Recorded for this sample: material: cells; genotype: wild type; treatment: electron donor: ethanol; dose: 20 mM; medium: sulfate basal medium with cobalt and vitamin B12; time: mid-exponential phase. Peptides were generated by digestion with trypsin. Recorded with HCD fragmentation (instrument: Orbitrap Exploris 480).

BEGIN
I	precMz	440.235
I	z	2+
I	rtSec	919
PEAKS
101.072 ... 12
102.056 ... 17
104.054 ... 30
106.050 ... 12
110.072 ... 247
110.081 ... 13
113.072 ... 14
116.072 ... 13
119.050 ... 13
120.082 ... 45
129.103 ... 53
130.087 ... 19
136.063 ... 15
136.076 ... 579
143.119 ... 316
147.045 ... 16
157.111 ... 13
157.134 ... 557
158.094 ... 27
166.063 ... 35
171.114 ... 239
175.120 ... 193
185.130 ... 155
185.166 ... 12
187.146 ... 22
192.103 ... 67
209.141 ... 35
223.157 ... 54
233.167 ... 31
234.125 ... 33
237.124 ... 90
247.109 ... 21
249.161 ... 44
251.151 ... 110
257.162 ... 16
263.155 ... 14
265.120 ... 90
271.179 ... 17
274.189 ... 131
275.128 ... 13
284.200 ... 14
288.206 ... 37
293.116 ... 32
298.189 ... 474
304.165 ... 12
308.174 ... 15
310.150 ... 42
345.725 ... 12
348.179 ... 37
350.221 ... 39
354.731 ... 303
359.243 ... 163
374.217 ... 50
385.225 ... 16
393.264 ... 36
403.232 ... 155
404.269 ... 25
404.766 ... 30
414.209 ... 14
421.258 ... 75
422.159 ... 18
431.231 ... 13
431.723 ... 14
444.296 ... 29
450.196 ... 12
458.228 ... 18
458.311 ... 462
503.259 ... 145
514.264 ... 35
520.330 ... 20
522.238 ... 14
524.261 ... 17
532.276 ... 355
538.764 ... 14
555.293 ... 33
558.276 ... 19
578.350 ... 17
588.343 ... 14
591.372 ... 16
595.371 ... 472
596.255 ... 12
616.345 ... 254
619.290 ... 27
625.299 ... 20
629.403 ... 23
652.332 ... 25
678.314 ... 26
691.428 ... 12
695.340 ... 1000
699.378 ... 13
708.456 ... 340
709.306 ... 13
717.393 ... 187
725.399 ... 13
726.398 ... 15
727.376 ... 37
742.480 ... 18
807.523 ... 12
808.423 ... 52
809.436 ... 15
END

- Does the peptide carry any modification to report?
  No.

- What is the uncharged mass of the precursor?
  Mass (neutral) 878.455 Da, computed as (m/z − 1.00728) × 2.

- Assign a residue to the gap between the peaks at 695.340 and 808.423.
  Observed difference: 113.083. Matching residue: leucine or isoleucine (L/I). Residue mass: 113.084.

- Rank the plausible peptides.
  ALYEEVR
Chance of being right: 99%
Could also be: none

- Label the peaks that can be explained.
  y1+	175.120
y2+	274.189
y3+	403.232
y4+	532.276
y5+	695.340
y6+	808.423
b2+	185.130
y1-H2O+	157.111
y1-NH3+	158.094
y2-NH3+	257.162
y3-H2O+	385.225
y4-H2O+	514.264
y5-NH3+	678.314
a2+	157.134
precursor-H2O++	431.231
precursor-NH3++	431.723
internal-YEE	422.159
imm(E)	102.056
imm(Y)	136.076